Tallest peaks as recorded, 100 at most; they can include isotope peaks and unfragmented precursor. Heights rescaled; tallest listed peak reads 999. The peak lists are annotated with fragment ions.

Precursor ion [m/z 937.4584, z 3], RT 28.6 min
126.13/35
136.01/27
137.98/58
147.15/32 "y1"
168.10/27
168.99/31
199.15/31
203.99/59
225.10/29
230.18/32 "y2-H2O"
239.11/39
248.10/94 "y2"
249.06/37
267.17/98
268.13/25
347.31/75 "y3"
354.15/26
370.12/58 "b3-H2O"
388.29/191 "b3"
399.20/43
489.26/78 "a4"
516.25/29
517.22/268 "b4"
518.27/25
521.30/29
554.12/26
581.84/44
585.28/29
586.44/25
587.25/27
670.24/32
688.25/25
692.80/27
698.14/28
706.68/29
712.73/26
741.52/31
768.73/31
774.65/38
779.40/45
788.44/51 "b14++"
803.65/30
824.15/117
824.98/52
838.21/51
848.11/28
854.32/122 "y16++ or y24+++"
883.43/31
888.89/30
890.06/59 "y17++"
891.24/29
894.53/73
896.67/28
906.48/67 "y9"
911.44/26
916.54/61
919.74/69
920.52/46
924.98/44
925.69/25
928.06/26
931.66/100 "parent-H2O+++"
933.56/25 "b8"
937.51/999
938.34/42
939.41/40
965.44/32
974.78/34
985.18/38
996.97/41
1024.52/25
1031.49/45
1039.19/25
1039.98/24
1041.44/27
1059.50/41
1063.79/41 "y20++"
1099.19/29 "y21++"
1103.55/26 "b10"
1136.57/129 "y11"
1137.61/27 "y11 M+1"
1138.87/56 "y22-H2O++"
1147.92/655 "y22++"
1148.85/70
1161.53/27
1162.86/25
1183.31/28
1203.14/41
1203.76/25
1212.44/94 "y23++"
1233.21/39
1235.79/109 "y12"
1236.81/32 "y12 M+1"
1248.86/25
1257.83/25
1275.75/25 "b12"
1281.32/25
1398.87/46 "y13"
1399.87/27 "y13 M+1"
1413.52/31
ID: YSHEPAFTVATAHYVTESSASQVVTK, very high, 99%
Modified residues: none | Molecular formula: C125H188N32O42 | Precursor error: -0.9 ppm | From protein: Erythrocyte membrane protein band 4.1 like 3 (Epb41l3, A0A5F8MPE1) | Species: Mus musculus

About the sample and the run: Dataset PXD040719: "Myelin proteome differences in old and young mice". The sample derives from Mus musculus. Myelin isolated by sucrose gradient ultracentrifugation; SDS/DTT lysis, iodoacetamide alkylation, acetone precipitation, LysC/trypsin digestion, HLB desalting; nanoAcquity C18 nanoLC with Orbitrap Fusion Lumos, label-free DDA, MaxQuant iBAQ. The proteins were cleaved with trypsin. MS2 spectra: HCD, acquired on Orbitrap Fusion Lumos. MS2 resolution: low (0.5 m/z tolerance).